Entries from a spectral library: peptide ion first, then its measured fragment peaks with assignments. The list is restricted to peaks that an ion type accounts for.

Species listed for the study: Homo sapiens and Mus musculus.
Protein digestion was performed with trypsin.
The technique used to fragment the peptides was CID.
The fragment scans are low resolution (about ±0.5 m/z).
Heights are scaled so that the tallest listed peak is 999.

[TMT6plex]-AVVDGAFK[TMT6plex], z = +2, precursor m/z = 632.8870
273.3	56	a1
301.3	210	b1
372.4	48	a2
376.3	160	y1
400.3	261	b2
401.2	22	b2 13C
471.5	42	a3
499.5	161	b3
500.6	21	b3 13C
523.2	140	y2
524.3	16	y2 13C
594.3	90	y3
614.4	928	b4
615.3	81	b4 13C
623.9	109	precursor-H2O 2+
651.4	999	y4
652.3	72	y4 13C
671.3	35	b5
742.5	133	b6
766.4	258	y5
767.3	26	y5 13C
865.4	279	y6
889.4	98	b7
964.6	132	y7
Confidence: confident

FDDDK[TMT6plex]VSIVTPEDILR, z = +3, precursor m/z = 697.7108
371.7	206	y6 2+
378.2	70	b3
401.5	68	y3
493.1	88	b4
519.0	143	b7 2+
566.4	564	b8-H2O 2+ or y13-H2O 3+
575.4	349	b8 2+
615.8	192	b9-H2O 2+
624.8	364	b9 2+
645.4	85	y5
666.4	377	b10-H2O 2+
675.5	667	b10 2+
742.5	999	y6
743.3	146	y6 13C
843.3	796	y7
844.4	201	y7 13C
850.5	122	b5
942.5	696	y8
943.6	118	y8 13C
949.5	139	b6
1036.6	80	b7
1055.8	189	y9
1056.8	65	y9 13C
1142.5	116	y10
Confidence: confident